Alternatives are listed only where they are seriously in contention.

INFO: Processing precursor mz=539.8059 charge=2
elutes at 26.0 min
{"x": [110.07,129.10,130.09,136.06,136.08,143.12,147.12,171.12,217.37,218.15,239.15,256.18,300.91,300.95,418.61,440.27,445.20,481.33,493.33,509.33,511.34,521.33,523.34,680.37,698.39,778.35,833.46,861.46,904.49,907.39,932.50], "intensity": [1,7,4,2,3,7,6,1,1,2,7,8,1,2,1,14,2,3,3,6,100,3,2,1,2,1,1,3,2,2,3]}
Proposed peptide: LERPTTYAK (prob. 0.90)
Error: +14.3 ppm
Backbone bonds with an ion: 4 of 8
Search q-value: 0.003
Organism: Brochothrix thermosphacta
Ion assignments:
mz,ion
129.10,y1-H2O
130.09,y1-NH3
136.08,imm(Y)
147.12,y1
218.15,y2
680.37,y6
698.39,b6
833.46,a7
861.46,b7
932.50,b8

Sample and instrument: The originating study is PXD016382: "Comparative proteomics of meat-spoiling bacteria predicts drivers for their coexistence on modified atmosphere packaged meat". Recorded for this sample: material: bacterial cells; medium: meat simulation medium; time: exponential growth phase. The enzyme used for digestion was trypsin. The spectra come from Q Exactive HF-X, and fragmentation was by HCD.